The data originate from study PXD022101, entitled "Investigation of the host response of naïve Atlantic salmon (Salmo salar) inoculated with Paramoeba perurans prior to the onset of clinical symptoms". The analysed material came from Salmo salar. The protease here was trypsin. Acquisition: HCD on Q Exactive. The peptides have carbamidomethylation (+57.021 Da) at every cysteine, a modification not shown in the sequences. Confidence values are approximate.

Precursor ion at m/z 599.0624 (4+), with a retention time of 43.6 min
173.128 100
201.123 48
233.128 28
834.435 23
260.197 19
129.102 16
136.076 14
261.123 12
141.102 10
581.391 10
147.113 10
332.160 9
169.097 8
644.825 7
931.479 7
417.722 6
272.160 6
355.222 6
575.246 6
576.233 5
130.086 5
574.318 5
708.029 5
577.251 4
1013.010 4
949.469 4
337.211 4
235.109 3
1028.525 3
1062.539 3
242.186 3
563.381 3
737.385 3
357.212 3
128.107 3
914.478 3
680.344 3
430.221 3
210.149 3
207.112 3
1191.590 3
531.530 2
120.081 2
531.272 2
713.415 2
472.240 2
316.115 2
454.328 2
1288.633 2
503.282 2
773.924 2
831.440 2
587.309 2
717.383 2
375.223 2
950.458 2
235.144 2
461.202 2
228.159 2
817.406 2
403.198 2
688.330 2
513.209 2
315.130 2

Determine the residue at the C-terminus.
The residue is lysine (K).

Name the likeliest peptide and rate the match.
1. SLAPYAEDLKDKLDPYAQDLK (99%)

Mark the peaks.
y_1-H2O (129.102) | y_1-NH3 (130.086) | Imm-Y (136.076) | internal AP-CO (141.102) | y_1 (147.113) | internal AP (169.097) | a_2 (173.128) | b_2 (201.123) | internal YA-CO (207.112) | internal PY-CO (233.128) | internal YA (235.109) | y_2-H2O (242.186) | y_2 (260.197) | internal PY (261.123) | b_3 (272.160) | internal AQD (315.130) | internal AED (316.115) | internal APY (332.160) | y_3-H2O (357.212) | y_3 (375.223) | internal APYA (403.198) | y_7++ (417.722) | internal PYAE (461.202) | internal DLKD (472.240) | y_4 (503.282) | y_18++++ (531.272) | y_5 (574.318) | internal PYAQD (575.246) | internal PYAED (576.233) | y_10-NH3++ (587.309) | y_11-NH3++ (644.825) | internal PYAQDL (688.330) | y_18+++ (708.029) | y_12++ (717.383) | y_6 (737.385) | y_13++ (773.924) | y_7-NH3 (817.406) | y_14++ (831.440) | y_7 (834.435) | y_16++ (931.479) | y_8 (949.469) | y_17++ (1013.010) | y_9 (1062.539) | y_11-NH3 (1288.633)